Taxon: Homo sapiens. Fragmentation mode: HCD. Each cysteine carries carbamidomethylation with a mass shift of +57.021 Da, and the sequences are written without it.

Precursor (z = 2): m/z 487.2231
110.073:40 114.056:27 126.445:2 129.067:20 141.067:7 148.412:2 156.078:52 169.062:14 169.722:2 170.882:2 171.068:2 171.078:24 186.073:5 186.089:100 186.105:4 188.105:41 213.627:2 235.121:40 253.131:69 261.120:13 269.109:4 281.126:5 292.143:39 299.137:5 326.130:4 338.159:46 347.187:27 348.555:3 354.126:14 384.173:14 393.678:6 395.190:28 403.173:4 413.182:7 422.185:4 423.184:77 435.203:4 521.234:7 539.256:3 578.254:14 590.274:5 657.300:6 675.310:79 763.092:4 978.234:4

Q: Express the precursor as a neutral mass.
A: By the relation M = (m/z − 1.00728) × 2, M is 972.432 Da.

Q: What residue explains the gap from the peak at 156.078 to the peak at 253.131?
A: Gap of 97.053 observed, consistent with residue mass 97.053 for proline (P).

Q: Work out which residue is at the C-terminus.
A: Residue: histidine (H).

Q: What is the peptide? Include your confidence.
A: [Acetyl]-AGQPGHMPH, probability 99%

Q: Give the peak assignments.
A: 156.078 (y1+), 253.131 (y2+), 384.173 (y3+), 521.234 (y4+), 261.120 (y4++), 578.254 (y5+), 675.310 (y6+), 338.159 (y6++), 114.056 (b1+), 171.078 (b2+), 299.137 (b3+), 590.274 (b6+), 235.121 (y2-H2O+), 393.678 (y7-NH3++), 422.185 (y8-NH3++), 281.126 (b3-H2O+), 435.203 (b5-H2O+), 186.089 (internal GQ), 269.109 (internal HM), 292.143 (internal PGH), 326.130 (internal GHM), 423.184 (internal PGHM), 110.073 (H immonium)

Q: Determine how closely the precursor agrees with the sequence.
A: Theoretical m/z = 487.2191, thus error = +8.3 ppm.

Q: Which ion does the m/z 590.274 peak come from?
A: m/z 590.274, ion b6+, the first 6 residues (AGQPGH), charge 1+.